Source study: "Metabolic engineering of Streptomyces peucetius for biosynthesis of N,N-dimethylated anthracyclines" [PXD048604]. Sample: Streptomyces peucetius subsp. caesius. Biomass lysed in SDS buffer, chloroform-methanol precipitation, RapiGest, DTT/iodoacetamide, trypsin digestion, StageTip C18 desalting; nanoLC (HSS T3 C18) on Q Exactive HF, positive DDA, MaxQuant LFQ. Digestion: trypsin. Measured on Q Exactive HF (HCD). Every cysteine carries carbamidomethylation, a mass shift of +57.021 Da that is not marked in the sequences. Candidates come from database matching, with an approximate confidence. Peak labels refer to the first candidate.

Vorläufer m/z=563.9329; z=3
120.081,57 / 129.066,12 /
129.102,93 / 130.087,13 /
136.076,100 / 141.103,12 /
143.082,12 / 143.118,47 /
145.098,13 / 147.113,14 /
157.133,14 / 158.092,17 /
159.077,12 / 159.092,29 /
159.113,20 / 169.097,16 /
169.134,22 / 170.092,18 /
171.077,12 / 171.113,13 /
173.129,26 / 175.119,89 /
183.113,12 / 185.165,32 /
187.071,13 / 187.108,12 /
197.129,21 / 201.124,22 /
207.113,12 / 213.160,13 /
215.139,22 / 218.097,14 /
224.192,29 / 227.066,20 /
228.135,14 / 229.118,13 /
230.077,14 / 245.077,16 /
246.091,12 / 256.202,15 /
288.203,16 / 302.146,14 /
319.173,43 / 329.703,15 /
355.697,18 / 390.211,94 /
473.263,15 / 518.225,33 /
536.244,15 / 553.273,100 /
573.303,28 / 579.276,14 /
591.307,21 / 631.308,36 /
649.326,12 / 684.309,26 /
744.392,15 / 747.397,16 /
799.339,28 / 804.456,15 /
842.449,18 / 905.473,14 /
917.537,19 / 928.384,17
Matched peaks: 175.119 is y1, 319.173 is y3, 390.211 is y4, 553.273 is y5, 684.309 is y6, 799.339 is y7, 928.384 is y8, 649.326 is b5, 158.092 is y1-NH3, 302.146 is y3-NH3, 518.225 is b4-H2O, 631.308 is b5-H2O, 744.392 is b6-H2O, 136.076 is imm(Y)
Best candidate: EYKDLIEDMYAGSR, probability 0.99
Theoretical neutral mass: 1688.7716 Da; Intensity explained: 39%; Cleavages seen: 8 of 13; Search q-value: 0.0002; Neutral mass: 1688.777 Da